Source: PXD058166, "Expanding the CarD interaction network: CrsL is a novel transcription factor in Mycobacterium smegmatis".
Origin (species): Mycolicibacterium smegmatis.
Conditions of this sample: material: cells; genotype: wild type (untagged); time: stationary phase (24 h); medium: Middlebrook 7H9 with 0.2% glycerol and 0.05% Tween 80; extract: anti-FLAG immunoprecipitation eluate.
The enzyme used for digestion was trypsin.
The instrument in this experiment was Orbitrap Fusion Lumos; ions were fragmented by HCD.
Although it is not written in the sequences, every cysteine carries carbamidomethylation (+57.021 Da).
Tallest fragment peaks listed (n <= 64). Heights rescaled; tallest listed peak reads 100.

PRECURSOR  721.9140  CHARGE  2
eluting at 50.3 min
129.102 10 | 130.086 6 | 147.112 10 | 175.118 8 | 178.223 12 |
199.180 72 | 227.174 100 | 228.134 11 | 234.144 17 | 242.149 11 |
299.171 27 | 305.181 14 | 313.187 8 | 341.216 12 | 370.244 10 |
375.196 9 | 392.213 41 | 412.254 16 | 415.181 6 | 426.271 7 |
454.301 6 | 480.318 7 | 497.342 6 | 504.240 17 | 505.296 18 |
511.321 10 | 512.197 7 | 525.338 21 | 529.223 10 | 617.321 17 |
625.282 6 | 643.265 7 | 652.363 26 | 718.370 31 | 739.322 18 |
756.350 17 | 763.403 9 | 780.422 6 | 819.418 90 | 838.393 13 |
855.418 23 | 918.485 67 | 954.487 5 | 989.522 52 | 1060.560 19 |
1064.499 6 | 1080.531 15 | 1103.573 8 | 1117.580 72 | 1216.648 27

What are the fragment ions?
175.12 y_1 +R; 375.20 y_3 +EA; 504.24 y_4 +E; 617.32 y_5 +L; 718.37 y_6 +T; 819.42 y_7 +T; 918.49 y_8 +V; 989.52 y_9 +A; 1060.56 y_10 +A; 1117.58 y_11 +G; 1216.65 y_12 +V; 227.17 b_2 +LL; 454.30 b_5 +VGA; 525.34 b_6 +A; 199.18 a_2; 497.34 a_6; 228.13 internal VGA; 242.15 internal AAV; 299.17 internal VGAA; 341.22 internal LVGA

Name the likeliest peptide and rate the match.
LLVGAAVTTLEEAR
Estimated confidence: 99%
Apparently also in the isolation window: LGEDNINVVEGNEQFISASK/3 at m/z 721.69, with 147.11 y_1; 234.14 y_2; 305.18 y_3; 392.21 y_4; 415.18 b_4; 505.30 y_5; 529.22 b_5; 652.36 y_6; 756.35 b_7; 780.42 y_7; 855.42 b_8; 954.49 b_9; 1080.53 y_10